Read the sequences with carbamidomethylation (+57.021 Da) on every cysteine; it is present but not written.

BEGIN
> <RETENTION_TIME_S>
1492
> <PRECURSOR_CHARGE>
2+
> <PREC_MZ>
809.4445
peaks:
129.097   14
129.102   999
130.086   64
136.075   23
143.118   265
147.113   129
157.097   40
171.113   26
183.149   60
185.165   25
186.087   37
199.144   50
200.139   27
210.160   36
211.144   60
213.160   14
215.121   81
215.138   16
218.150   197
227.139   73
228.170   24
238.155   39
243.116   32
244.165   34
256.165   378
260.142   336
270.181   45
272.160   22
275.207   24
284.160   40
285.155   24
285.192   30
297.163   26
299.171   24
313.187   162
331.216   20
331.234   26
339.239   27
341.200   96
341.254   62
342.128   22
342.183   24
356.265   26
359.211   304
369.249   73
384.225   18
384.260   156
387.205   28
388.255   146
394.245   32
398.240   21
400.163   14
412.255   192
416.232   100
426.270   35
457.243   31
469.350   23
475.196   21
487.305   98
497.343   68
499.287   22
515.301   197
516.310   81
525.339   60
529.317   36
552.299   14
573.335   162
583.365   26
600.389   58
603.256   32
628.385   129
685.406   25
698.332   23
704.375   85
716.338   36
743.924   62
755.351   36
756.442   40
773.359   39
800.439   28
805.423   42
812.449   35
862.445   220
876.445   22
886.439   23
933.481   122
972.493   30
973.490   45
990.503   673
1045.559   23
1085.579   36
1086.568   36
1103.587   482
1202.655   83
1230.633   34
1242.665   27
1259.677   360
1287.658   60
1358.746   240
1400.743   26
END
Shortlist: {"MKVGVIGAGTMGQGIAK": "99%"}
Modified residues: none; Chemical formula: C69H124N20O20S2; Calculated mass: 1616.8742 Da; Mass error: +0.1 ppm; Share of listed intensity explained: 79%; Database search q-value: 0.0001; Precursor neutral mass: 1616.874 Da
Fragment ions: 129.102 = y1-H2O, 990.503 = y11, 1103.587 = y12, 256.165 = int VGV, 1259.677 = y14, 260.142 = b2, 359.211 = b3, 143.118 = int IG-CO, 1358.746 = y15, 862.445 = y9, 218.150 = y2, 515.301 = b5, 573.335 = y6, 384.260 = int KVGV, 388.255 = y4, 147.113 = y1, 628.385 = b6, 933.481 = y10, 416.232 = b4, 487.305 = a5, 341.200 = b3-H2O, 704.375 = y7, 1202.655 = y13, 516.310 = y5, 369.249 = int VGVI, 130.086 = y1-NH3, 743.924 = y16++, 1287.658 = b14, 600.389 = a6, 270.181 = int GVI, 805.423 = y8, 756.442 = b8, 157.097 = int VG, 186.087 = int GQ, 1086.568 = y12-NH3, 1085.579 = y12-H2O, 1230.633 = b13, 243.116 = b2-NH3, 285.192 = int KVG, 972.493 = y11-H2O, 800.439 = parent-H2O++, 200.139 = y2-H2O, 171.113 = int IG, 1400.743 = b15, 331.234 = y3, 185.165 = int VI-CO, 685.406 = b7, 342.183 = b3-NH3, 228.170 = int KV, 299.171 = int QGI, 1045.559 = b11, 499.287 = y5-NH3, 331.216 = a3, 213.160 = int VI, 552.299 = y12++

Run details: The sample was obtained from Roseburia intestinalis L1-82. Digestion: trypsin. Instrument: Q Exactive; fragmentation: HCD.